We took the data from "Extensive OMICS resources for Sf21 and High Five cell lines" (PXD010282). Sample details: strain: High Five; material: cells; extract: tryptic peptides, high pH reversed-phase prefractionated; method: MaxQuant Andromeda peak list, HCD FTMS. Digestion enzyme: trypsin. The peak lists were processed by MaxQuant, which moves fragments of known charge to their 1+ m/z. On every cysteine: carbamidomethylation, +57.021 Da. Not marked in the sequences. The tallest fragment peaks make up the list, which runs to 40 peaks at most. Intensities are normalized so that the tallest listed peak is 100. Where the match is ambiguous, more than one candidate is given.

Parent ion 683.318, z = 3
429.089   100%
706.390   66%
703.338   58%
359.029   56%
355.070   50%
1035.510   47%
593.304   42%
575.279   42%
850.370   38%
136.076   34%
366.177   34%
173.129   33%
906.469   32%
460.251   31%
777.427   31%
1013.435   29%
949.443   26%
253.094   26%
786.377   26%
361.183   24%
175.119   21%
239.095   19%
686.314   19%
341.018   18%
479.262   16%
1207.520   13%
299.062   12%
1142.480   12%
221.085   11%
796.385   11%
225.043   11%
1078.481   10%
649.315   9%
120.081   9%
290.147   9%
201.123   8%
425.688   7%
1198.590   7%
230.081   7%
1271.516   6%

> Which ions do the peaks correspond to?
706.390 b6, 703.338 y6, 1035.510 b9, 593.304 b5, 575.279 y5, 850.370 y7, 136.076 Y immonium, 366.177 b3, 906.469 b8, 460.251 y4, 777.427 b7, 1013.435 y8, 949.443 y8-CH4SO, 253.094 b2, 786.377 y7-CH4SO, 361.183 y3, 175.119 y1, 686.314 y6-NH3, 479.262 b4, 1207.520 y10-CH4SO, 1142.480 y9, 1078.481 y9-CH4SO, 290.147 y2, 425.688 y7++, 1271.516 y10

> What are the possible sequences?
DHLLNLAEEYM[+15.9949]QDVADR
Posterior probability: 0.99
Lower-ranked matches: none close

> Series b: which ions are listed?
b2, b3, b4, b5, b6, b7, b8 and b9.

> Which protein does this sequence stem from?
SFRICE_000483 (SFRICE_000483, A0A2H1VH60, Spodoptera frugiperda), residues 1163 to 1179 (other genes whose proteins hold it: 2).

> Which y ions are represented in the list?
y1, y2, y3, y4, y5, y6, y7, y8, y9 and y10.